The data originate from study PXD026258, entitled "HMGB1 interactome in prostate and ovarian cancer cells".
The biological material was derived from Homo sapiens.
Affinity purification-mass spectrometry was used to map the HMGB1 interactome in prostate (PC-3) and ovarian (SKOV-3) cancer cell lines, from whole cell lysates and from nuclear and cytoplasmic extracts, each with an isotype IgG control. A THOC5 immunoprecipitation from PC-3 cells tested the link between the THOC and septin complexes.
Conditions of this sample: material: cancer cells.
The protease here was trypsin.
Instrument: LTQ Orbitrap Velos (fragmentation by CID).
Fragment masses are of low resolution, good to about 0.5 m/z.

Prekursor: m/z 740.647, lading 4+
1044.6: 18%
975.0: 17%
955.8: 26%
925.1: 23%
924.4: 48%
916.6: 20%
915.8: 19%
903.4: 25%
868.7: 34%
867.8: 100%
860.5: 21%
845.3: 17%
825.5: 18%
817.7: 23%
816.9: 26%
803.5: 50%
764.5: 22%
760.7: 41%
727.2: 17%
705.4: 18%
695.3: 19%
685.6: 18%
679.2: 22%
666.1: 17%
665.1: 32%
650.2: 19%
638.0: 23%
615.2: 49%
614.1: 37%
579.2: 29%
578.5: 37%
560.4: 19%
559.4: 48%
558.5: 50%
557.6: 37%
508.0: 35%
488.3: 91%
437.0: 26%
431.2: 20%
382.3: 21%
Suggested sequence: [Delta:H(2)C(2)]-VGAGAPVYMAAVLEYLTAEILELAGNAAR (confidence 40%)
Peak annotations: 431.2 y4 | 488.3 y5 | 665.1 y13^2+ | 867.8 y16^2+ | 924.4 y17^2+ | 1044.6 y20^2+ | 382.3 b5 | 578.5 b7